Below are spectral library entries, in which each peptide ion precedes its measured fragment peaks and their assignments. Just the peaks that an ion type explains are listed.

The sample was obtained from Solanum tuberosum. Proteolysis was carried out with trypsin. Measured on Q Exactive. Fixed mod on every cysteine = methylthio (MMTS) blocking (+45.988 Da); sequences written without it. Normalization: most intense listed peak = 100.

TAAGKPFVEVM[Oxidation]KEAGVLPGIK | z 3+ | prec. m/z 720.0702
102.055; 7 "imm E" | 120.082; 9 "imm F" | 129.102; 100 "y1-H2O" | 145.097; 37 "a2" | 147.111; 24 "y1" |
155.083; 15 "b2-H2O" | 173.095; 39 "b2" | 257.161; 15 "int. AGK" | 260.196; 6 "y2" | 268.165; 10 "int. LPG" |
301.153; 8 "b4" | 414.272; 59 "y4" | 429.244; 6 "b5" | 473.242; 11 "int. PFVE" | 527.355; 9 "y5" |
683.436; 9 "y7" | 698.737; 7 "p-CH4SO 3+" | 754.484; 13 "y8" | 833.481; 15 "y16-CH4SO 2+" | 865.490; 17 "y16 2+" |
883.527; 12 "y9" | 901.479; 6 "b9" | 1011.637; 6 "y10"
Confidence: confident

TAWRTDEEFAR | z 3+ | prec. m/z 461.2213
102.055; 11 "imm E" | 120.082; 29 "imm F" | 145.098; 100 "a2" | 158.093; 11 "y1-NH3" | 159.093; 27 "imm W" |
175.119; 39 "y1" | 229.131; 7 "y2-NH3" | 246.158; 9 "y2" | 326.162; 10 "y5 2+" | 393.225; 20 "y3" |
512.247; 7 "y8 2+" | 522.268; 11 "y4" | 559.262; 15 "int. WRTD" | 605.286; 83 "y9 2+" | 633.295; 4 "y5-H2O" |
640.804; 30 "y10 2+" | 651.309; 15 "y5" | 731.346; 4 "b6" | 766.333; 4 "y6" | 867.382; 15 "y7" |
1006.456; 6 "y8-NH3"
Confidence: confident

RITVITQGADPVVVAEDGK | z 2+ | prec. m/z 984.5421
129.102; 26 "y1-H2O" | 130.084; 7 "y1-NH3" | 147.112; 13 "y1" | 187.108; 5 "y2-NH3" | 197.129; 10 "int. PV" |
204.134; 53 "y2" | 296.197; 10 "int. PVV" | 301.151; 6 "y3-H2O" | 312.158; 4 "int. DPV" | 319.162; 34 "y3" |
395.263; 3 "int. PVVV" | 430.194; 11 "y4-H2O" | 448.204; 20 "y4" | 470.306; 6 "b4" | 519.240; 45 "y5" |
528.296; 5 "b10 2+" | 576.822; 17 "b11 2+" | 583.393; 15 "b5" | 618.308; 30 "y6" | 626.356; 7 "b12 2+" |
675.891; 5 "b13 2+" | 684.439; 6 "b6" | 717.377; 14 "y7" | 913.498; 31 "y9" | 940.559; 9 "b9" |
975.535; 10 "p-H2O 2+" | 1038.562; 8 "b10-NH3" | 1055.585; 100 "b10" | 1223.713; 6 "a12" | 1251.706; 17 "b12" |
1322.781; 7 "a13" | 1350.773; 17 "b13" | 1421.846; 6 "a14" | 1449.844; 12 "b14" | 1520.880; 6 "b15" |
1649.925; 5 "b16" | 1764.949; 7 "b17"
Confidence: confident

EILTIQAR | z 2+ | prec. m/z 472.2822
102.056; 10 "a1" | 112.086; 5 "imm R-NH3" | 175.120; 43 "y1" | 215.140; 100 "a2" | 225.125; 8 "b2-H2O" |
227.174; 4 "int. IL" | 229.134; 4 "y2-NH3" | 243.132; 25 "b2" | 246.158; 18 "y2" | 338.212; 4 "b3-H2O" |
356.216; 5 "b3" | 357.187; 7 "y3-NH3" | 374.215; 29 "y3" | 439.256; 5 "b4-H2O" | 487.294; 37 "y4" |
588.347; 70 "y5" | 683.417; 6 "y6-H2O" | 701.429; 60 "y6"
Confidence: confident

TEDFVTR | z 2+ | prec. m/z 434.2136
102.055; 15 "imm E" | 120.082; 73 "imm F" | 157.108; 7 "y1-H2O" | 175.119; 39 "y1" | 203.104; 98 "a2" |
213.088; 6 "b2-H2O" | 231.097; 31 "b2" | 259.141; 20 "y2-NH3" | 263.104; 12 "int. DF" | 276.168; 22 "y2" |
346.125; 9 "b3" | 375.235; 21 "y3" | 522.305; 59 "y4" | 637.330; 100 "y5" | 748.361; 7 "y6-H2O" |
766.372; 20 "y6"
Confidence: confident

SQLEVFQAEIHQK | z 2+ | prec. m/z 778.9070
110.073; 17 "imm H" | 120.082; 11 "imm F" | 188.104; 4 "a2" | 198.090; 4 "b2-H2O" | 215.140; 7 "int. LE-CO" |
216.099; 100 "b2" | 229.120; 4 "int. EV" | 243.134; 22 "int. LE" | 257.161; 7 "y2-H2O" | 258.143; 10 "y2-NH3" |
275.169; 10 "y2" | 329.180; 27 "b3" | 342.202; 8 "int. LEV" | 412.231; 35 "y3" | 430.231; 4 "a4" |
440.213; 5 "b4-H2O" | 441.199; 6 "b4-NH3" | 458.225; 18 "b4" | 525.316; 13 "y4" | 539.282; 4 "b5-H2O" |
557.292; 5 "b5" | 654.357; 8 "y5" | 725.390; 17 "y6" | 836.431; 9 "y7-NH3" | 853.445; 12 "y7" |
1000.522; 34 "y8" | 1099.590; 17 "y9" | 1228.632; 12 "y10" | 1341.718; 8 "y11"
Confidence: confident